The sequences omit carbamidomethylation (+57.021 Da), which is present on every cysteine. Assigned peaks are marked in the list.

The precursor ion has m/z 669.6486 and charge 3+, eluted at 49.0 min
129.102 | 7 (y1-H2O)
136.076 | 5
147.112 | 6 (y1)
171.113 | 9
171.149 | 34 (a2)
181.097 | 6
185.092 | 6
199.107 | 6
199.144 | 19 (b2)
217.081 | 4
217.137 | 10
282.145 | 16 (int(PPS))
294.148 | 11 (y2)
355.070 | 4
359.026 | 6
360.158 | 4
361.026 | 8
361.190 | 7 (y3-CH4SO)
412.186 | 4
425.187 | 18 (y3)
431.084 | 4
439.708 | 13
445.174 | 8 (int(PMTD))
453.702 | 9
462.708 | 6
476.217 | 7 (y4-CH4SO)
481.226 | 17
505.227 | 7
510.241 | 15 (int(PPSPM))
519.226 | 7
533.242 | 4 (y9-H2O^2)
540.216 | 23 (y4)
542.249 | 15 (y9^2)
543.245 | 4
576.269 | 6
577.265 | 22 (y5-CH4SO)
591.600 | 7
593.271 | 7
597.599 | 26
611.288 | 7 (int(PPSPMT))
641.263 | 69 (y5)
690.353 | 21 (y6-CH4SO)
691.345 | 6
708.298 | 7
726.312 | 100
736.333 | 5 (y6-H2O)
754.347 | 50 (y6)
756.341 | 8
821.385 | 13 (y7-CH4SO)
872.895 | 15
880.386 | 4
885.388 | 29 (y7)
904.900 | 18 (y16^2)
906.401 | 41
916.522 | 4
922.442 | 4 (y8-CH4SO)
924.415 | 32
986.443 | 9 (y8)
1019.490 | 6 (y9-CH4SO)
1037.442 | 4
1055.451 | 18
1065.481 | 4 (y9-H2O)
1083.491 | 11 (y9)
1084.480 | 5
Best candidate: VVPPSPMTDPTMLTDMM[+15.9949]K
Confidence in the match: 0.95
Alternatives: VVPPSPMTDPTMLTDM[+15.9949]MK [0.05]
Localization is not certain.
Explained intensity: 51%
Bond coverage: 10 of 17
Protein: ER membrane protein complex subunit 3 (EMC3, Q9P0I2)
Protein positions: 95-112
Residues whose order the peaks leave open: P3-D9

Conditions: This sample is of Homo sapiens origin. Protease used: trypsin. Ions fragmented via HCD.